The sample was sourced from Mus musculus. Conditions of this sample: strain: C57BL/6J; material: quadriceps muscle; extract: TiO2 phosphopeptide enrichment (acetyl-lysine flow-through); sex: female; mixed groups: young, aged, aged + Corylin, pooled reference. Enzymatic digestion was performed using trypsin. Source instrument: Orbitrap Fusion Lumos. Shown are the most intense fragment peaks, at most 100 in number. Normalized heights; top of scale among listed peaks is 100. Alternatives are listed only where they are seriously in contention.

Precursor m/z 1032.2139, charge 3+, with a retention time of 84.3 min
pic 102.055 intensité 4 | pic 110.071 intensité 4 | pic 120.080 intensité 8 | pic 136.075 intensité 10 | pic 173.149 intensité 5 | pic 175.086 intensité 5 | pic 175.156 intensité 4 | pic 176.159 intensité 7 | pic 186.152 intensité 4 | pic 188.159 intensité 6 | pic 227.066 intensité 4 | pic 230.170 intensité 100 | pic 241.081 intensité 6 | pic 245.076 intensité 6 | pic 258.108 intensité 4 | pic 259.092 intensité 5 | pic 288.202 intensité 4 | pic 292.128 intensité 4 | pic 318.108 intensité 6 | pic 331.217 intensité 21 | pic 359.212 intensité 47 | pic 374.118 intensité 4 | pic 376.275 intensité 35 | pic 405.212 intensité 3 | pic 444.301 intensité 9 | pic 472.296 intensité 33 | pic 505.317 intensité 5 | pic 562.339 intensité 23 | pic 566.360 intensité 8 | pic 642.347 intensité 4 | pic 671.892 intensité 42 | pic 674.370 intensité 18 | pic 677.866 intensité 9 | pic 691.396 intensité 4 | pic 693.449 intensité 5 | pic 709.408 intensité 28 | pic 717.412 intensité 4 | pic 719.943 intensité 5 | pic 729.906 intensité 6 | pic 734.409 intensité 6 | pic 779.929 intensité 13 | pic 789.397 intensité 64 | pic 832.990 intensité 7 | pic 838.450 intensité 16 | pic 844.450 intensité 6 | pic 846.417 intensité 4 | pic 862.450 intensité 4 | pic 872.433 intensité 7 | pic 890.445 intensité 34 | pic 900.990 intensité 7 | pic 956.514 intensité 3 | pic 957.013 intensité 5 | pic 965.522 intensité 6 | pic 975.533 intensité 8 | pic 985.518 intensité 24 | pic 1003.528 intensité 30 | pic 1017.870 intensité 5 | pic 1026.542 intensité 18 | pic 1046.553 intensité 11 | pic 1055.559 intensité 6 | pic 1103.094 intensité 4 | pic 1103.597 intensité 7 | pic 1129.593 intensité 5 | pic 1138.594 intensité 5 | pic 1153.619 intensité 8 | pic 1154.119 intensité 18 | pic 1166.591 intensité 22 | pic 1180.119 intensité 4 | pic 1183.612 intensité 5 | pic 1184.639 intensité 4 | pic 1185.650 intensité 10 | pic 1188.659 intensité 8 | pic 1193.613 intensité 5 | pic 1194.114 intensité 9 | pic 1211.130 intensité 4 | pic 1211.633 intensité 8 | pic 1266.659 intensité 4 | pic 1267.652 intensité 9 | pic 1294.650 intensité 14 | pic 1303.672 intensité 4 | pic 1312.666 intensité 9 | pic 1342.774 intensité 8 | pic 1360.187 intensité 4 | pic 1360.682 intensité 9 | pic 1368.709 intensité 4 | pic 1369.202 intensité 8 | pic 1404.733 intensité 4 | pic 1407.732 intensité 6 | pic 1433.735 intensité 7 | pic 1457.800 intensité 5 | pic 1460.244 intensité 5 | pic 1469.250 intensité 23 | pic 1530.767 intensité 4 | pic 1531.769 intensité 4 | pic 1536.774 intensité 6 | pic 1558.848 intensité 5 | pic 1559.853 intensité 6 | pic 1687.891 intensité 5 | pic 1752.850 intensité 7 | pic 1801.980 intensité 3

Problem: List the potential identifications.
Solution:
1. [+229.1629]-ELW[+15.9949]DTLYQLETDK[+229.1629]FEFGEK[+229.1629] [very likely, 90%]

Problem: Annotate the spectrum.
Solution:
imm. E	102.06
imm. F	120.08
imm. Y	136.08
whole tag	230.17
internal YQ	292.13
internal W[+15.9949]D	318.11
a1	331.22
b1	359.21
y1	376.28
internal LYQ	405.21
a2	444.30
b2	472.30
y2	505.32
y3	562.34
y7++	671.89
b3	674.37
y4-H2O	691.40
y4	709.41
y9++	779.93
b4	789.40
y5	838.45
y10++	844.45
a5	862.45
b5-H2O	872.43
b5	890.45
y11++	900.99
y12-NH3++	956.51
y12-NH3++ isotope	957.01
a6	975.53
y6	985.52
b6	1003.53
precursor-NH3+++	1026.54
y13++	1046.55
b13++	1055.56
y14++	1103.09
y14++ isotope	1103.60
a7	1138.59
y15++	1153.62
y15++ isotope	1154.12
b7	1166.59
b15++	1193.61
b15++ isotope	1194.11
y16++	1211.13
y16++ isotope	1211.63
a8	1266.66
b8	1294.65
y7	1342.77
b18++	1360.19
b18++ isotope	1360.68
y18++	1368.71
y18++ isotope	1369.20
b9	1407.73
y8	1457.80
b10	1536.77
y9	1558.85
y9 isotope	1559.85
y10	1687.89
b12	1752.85

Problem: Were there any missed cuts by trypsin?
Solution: Total missed: 1 (after K13).

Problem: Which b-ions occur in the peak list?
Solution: b1, b2, b3, b4, b5, b6, b7, b8, b9, b10, b12, b13, b15 and b18.

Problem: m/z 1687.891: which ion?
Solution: Identity of m/z 1687.891: y10 - the last 10 residues (ETDKFEFGEK), charge 1+.

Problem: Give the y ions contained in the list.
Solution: y1, y2, y3, y4, y5, y6, y7, y8, y9, y10, y11, y13, y14, y15, y16 and y18.